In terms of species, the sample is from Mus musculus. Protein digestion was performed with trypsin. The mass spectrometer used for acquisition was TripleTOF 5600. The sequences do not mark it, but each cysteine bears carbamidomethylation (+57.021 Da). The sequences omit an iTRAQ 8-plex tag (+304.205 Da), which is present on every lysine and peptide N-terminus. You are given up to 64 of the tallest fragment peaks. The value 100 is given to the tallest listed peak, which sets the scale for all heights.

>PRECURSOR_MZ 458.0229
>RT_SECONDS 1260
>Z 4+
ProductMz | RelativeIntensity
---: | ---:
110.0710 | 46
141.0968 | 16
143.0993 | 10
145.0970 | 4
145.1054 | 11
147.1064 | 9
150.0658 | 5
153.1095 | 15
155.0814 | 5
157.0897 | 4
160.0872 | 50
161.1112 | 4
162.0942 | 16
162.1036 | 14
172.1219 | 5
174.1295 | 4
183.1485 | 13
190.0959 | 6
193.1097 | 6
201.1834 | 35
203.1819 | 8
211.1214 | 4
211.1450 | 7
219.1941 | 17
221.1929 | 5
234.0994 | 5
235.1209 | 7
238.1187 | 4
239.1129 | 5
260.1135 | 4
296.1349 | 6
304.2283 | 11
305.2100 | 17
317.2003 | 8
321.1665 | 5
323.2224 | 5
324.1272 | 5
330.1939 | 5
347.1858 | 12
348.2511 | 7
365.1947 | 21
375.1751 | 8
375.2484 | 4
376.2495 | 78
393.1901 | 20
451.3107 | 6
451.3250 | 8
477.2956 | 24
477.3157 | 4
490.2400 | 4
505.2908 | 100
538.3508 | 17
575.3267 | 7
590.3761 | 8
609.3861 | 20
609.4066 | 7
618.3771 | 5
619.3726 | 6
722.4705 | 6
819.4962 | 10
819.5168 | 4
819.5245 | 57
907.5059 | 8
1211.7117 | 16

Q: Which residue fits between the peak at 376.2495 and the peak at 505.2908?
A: The step is 129.0413; glutamate (E) has residue mass 129.0426 and matches it.

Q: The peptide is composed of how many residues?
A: The peptide is 12 residues long.

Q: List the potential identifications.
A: AELPGTHPLASK, 0.99

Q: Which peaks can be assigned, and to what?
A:
m/z 505.2908: b2
m/z 376.2495: b1
m/z 819.5245: y5
m/z 110.0710: immonium H
m/z 477.2956: a2
m/z 609.3861: y3
m/z 393.1901: internal-PGTH
m/z 305.2100: intact tag
m/z 538.3508: y2
m/z 1211.7117: y9
m/z 183.1485: internal-LP-CO
m/z 590.3761: a3
m/z 235.1209: internal-HP
m/z 211.1450: internal-LP
m/z 348.2511: a1
m/z 722.4705: y4
m/z 296.1349: internal-GTH
m/z 239.1129: internal-TH
m/z 155.0814: internal-PG
m/z 618.3771: b3
m/z 490.2400: internal-PGTHP